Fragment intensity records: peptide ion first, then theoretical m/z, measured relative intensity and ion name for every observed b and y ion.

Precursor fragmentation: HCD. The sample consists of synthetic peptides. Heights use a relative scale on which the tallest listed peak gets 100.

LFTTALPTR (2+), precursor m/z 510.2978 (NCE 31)
175.119 6 y1
261.160 31 b2
329.698 1 y6 2+
362.207 16 b3
373.219 29 y3
380.222 1 y7 2+
486.303 24 y4
534.292 1 b5
557.341 34 y5
658.388 37 y6
759.436 100 y7
906.504 11 y8

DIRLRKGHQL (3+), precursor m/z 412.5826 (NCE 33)
132.102 21 y1
229.118 2 b2
260.160 8 y2
327.706 6 b5 2+
385.219 4 b3
391.753 4 b6 2+
420.264 7 b7 2+
488.794 100 b8 2+
498.303 7 b4
504.315 26 y8 2+
552.823 25 b9 2+
839.521 2 b7

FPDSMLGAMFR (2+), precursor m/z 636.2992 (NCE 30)
175.119 6 y1
245.128 13 b2
322.187 5 y2
360.155 14 b3
447.187 9 b4
453.228 8 y3
524.265 10 y4
562.765 100 y10 2+
578.228 5 b5
581.286 83 y5
691.312 4 b6
694.370 60 y6
825.411 25 y7
912.443 50 y8
1027.470 75 y9
1124.523 21 y10

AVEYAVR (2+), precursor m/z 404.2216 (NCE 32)
171.113 26 b2
175.119 21 y1
274.187 6 y2
300.155 2 b3
345.224 18 y3
508.288 44 y4
637.330 100 y5
736.399 4 y6

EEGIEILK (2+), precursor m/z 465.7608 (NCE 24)
147.113 23 y1
259.092 8 b2
260.197 27 y2
308.207 2 y5 2+
336.718 6 y6 2+
373.281 19 y3
502.324 100 y4
615.408 6 y5
672.429 71 y6
801.472 3 y7

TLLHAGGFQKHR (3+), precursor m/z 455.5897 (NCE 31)
156.593 5 y2 2+
175.119 24 y1
215.139 43 b2
220.640 2 y3 2+
284.669 1 y4 2+
312.178 27 y2
328.223 2 b3
358.204 2 y5 2+
386.714 4 y6 2+
415.225 15 y7 2+
440.273 25 y3
450.744 52 y8 2+
465.282 5 b4
519.273 100 y9 2+
536.319 3 b5
568.331 11 y4
575.815 54 y10 2+
632.357 6 y11 2+
650.362 5 b7
715.400 2 y5
772.421 4 y6
797.430 4 b8
829.443 24 y7
900.480 34 y8
925.489 1 b9

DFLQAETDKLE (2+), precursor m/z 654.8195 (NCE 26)
148.060 84 y1
261.145 28 y2
263.103 100 b2
376.187 37 b3
389.239 10 y3
467.230 7 y8 2+
504.245 20 b4
523.772 20 y9 2+
575.282 18 b5
605.314 23 y5
704.325 10 b6
734.357 30 y6
805.394 68 y7
920.400 4 b8
933.452 40 y8